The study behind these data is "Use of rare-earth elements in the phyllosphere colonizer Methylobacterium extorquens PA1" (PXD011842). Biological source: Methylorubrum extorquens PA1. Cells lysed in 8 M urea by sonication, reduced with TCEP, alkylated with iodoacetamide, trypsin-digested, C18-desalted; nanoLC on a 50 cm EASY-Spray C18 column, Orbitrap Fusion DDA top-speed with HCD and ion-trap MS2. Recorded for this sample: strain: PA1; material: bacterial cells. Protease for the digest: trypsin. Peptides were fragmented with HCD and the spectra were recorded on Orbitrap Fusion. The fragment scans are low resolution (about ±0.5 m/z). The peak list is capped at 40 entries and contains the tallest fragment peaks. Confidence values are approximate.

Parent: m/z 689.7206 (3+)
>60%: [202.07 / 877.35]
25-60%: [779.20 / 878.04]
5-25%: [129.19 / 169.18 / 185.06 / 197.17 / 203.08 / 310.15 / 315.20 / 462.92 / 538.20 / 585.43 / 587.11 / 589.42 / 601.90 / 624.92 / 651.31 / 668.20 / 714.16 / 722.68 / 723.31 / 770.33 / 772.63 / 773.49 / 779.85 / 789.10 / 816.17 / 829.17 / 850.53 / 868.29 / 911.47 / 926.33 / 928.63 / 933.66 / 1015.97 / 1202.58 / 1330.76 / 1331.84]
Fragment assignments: 587.11 (y5) | 772.63 (y7 +GK) | 928.63 (y9 +GV) | 1330.76 (y13) | 722.68 (y14++ +I) | 779.20 (y15++ +L) | 877.35 (y17++ +PV) | 585.43 (y17+++) | 933.66 (y18++ +I) | 202.07 (b2 +SN) | 315.20 (b3 +I) | 868.29 (y17-H2O++) | 185.06 (b2-NH3) | 668.20 (b14-H2O++) | 1331.84 (y13 iso1)
Assignment: SNIPVLIEGESGVGKEVLAR (prob. 99%)
Mods: none; Precursor mass error: +1.4 ppm; Share of listed intensity explained: 61%; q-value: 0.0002; Residues whose order the peaks leave open: S1-N2, P4-V5, E8-S11, G12-V13, G14-K15, E16-R20